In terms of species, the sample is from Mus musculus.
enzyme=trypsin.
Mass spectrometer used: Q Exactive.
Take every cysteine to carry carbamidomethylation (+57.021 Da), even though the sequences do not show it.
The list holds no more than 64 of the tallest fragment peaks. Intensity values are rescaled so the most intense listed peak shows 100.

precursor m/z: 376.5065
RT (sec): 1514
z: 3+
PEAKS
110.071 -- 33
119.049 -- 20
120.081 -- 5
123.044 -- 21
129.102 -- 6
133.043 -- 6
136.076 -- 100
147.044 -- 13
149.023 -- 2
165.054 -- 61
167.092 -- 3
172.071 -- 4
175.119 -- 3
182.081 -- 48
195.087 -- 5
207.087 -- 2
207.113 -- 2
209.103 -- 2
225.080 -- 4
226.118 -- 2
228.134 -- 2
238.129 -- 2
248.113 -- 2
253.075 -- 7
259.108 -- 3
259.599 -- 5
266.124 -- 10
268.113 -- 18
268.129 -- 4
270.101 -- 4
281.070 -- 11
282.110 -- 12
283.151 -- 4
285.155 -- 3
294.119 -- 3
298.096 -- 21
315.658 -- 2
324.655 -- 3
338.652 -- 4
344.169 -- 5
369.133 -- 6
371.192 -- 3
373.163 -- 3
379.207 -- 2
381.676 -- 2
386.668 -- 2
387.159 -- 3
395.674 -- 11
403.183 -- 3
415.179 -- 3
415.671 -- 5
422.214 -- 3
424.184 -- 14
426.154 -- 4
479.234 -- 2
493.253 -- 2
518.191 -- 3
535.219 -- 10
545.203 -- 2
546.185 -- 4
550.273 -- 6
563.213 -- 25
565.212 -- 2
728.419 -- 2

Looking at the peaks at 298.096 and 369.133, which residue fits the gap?
For a gap of 71.037, the match is alanine (A), with residue mass 71.037.

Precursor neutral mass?
By the relation M = (m/z − 1.00728) × 3, M is 1126.498 Da.

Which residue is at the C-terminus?
It is tyrosine (Y).

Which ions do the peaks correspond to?
y1 182.08
b2 298.10
b3 369.13
b4 426.15
b5 563.21
b5(2+) 282.11
b6(2+) 338.65
b7(2+) 395.67
b8(2+) 424.18
b5-H2O 545.20
b7-H2O(2+) 386.67
b7-NH3(2+) 387.16
b8-H2O(2+) 415.18
b8-NH3(2+) 415.67
a1 133.04
a2 270.10
a5 535.22
int(GH-CO) 167.09
int(NG) 172.07
int(GH) 195.09
int(HA) 209.10
int(LN) 228.13
int(HAG) 266.12
int(LNG) 285.16
int(AGHL) 379.21
int(HAGH) 403.18
int(GHLN) 422.21
imm. H 110.07
imm. Y 136.08

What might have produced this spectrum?
CHAGHLNGVY (near certain, 99%)

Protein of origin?
Fibrinogen gamma chain (Fgg, Q8VCM7), residues 364 to 373.

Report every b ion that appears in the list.
b2, b3, b4, b5, b6, b7 and b8.

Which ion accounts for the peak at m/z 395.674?
The ion observed at m/z 395.674 is b7(2+). It represents the first 7 residues (CHAGHLN), charge 2+.